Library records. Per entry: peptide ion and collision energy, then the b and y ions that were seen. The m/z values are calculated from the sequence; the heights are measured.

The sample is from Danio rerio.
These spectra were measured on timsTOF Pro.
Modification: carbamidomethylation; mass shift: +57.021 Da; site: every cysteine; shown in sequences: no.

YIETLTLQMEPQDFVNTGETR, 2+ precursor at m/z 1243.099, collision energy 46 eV
276.167 98 y2
277.155 100 b2
405.209 24 y3
563.278 44 y5
620.329 67 b5
677.321 51 y6
776.390 78 y7
834.461 82 b7
923.458 20 y8
962.519 20 b8
1222.602 91 b10

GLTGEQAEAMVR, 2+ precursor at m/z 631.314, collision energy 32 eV
272.160 20 b3
274.187 42 y2
329.182 44 b4
405.228 7 y3
458.225 39 b5
476.265 47 y4
586.283 25 b6
605.308 61 y5
657.320 26 b7
676.345 100 y6
786.363 49 b8
804.403 65 y7
857.400 8 b9
933.446 15 y8
990.467 47 y9
1091.515 8 y10

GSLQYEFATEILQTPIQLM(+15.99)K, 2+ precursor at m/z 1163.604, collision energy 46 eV
258.145 11 b3
294.148 32 y2
386.203 16 b4
407.232 31 y3
535.291 30 y4
549.267 15 b5
648.375 7 y5
678.309 11 b6
745.428 100 y6
825.378 4 b7
846.475 71 y7
896.415 31 b8
974.534 23 y8
997.463 7 b9
1087.618 29 y9
1126.505 6 b10
1200.702 10 y10
1239.589 4 b11
1329.745 2 y11
1352.673 4 b12
1430.792 7 y12
1480.732 5 b13
1501.829 2 y13
1581.780 2 b14
1648.898 4 y14

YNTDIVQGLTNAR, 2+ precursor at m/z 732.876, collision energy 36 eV
246.156 8 y2
278.114 44 b2
360.199 27 y3
379.161 52 b3
461.247 67 y4
494.188 53 b4
574.331 7 y5
607.272 40 b5
631.352 100 y6
706.341 41 b6
759.411 81 y7
834.399 22 b7
858.479 64 y8
971.563 36 y9
1004.505 7 b9
1086.590 16 y10
1105.552 8 b10
1187.638 22 y11
1301.681 14 y12

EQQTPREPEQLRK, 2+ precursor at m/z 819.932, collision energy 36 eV
303.214 33 y2
386.167 47 b3
416.298 47 y3
544.357 77 y4
770.452 100 y6
869.411 79 b7
899.495 53 y7

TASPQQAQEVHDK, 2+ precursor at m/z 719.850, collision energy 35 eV
260.124 40 b3
262.140 42 y2
357.177 8 b4
399.199 100 y3
498.267 8 y4
613.294 23 b6
627.310 35 y5
684.331 23 b7
755.368 37 y6
812.390 6 b8
826.405 28 y7
954.464 15 y8
1082.522 21 y9
1179.575 19 y10
1266.607 32 y11

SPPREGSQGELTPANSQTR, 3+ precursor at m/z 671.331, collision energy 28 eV
276.167 17 y2
387.199 63 y7²⁺
404.225 50 y3
420.204 15 b8²⁺
437.723 6 y8²⁺
438.246 6 b4
448.715 6 b9²⁺
491.257 14 y4
494.265 35 y9²⁺
513.236 73 b10²⁺
558.786 14 y10²⁺
567.289 31 b5
569.778 35 b11²⁺
605.300 21 y5
620.302 100 b12²⁺
651.326 11 y12²⁺
668.828 21 b13²⁺
676.337 16 y6
704.347 31 b14²⁺
711.342 6 b7
773.390 95 y7
839.401 11 b8
865.924 14 y16²⁺
874.438 29 y8
896.422 31 b9
914.451 18 y17²⁺
987.522 21 y9
1025.465 23 b10
1138.549 6 b11
1239.596 23 b12